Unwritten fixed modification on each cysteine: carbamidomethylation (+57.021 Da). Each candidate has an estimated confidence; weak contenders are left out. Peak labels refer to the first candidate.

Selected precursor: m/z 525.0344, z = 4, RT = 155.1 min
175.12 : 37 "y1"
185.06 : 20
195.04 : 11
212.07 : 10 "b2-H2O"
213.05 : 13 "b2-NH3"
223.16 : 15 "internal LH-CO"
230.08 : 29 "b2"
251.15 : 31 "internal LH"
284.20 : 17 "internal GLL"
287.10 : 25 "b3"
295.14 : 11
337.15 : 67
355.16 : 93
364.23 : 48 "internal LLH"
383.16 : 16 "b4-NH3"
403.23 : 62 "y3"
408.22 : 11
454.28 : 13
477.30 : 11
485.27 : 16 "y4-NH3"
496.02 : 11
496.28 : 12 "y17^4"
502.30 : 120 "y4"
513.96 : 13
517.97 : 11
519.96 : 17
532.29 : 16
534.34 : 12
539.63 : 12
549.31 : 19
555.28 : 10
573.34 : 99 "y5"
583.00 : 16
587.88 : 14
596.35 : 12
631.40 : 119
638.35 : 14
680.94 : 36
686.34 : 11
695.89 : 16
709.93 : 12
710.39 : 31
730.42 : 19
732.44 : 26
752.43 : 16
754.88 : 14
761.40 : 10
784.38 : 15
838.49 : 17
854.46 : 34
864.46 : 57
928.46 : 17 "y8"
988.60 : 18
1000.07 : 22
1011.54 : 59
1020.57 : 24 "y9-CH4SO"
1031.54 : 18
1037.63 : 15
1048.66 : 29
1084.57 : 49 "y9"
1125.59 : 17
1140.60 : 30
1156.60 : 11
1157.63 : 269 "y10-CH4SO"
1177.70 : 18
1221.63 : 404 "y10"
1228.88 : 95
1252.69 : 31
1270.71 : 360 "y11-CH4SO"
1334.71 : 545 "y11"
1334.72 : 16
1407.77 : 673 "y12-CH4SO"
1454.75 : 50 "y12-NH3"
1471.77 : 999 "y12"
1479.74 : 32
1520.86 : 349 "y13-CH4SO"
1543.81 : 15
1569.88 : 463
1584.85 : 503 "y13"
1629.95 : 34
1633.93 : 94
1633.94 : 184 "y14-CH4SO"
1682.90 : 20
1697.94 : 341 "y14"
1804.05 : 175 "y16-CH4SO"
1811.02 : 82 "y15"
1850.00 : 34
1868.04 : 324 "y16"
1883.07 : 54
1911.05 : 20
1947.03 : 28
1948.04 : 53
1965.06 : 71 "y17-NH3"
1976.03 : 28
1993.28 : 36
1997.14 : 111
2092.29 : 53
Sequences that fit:
#1 DNGLLLHIHRAM[Oxidation]HAVLDR: 99%
Modifications: oxidation on M12
Precursor error: +1.1 ppm
Matched intensity: 72%
Cleavages seen: 14 of 17
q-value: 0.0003
From protein: Ribulose bisphosphate carboxylase large chain (rbcL, P34915)
Residues: 286-303
Taxon: Physcomitrium patens
Neutral mass: 2096.108 Da
Order taken from the database: A11-H13, L16-D17

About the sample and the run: The sample was obtained from Physcomitrium patens. Proteolysis was carried out with trypsin. Spectra from LTQ Orbitrap Velos.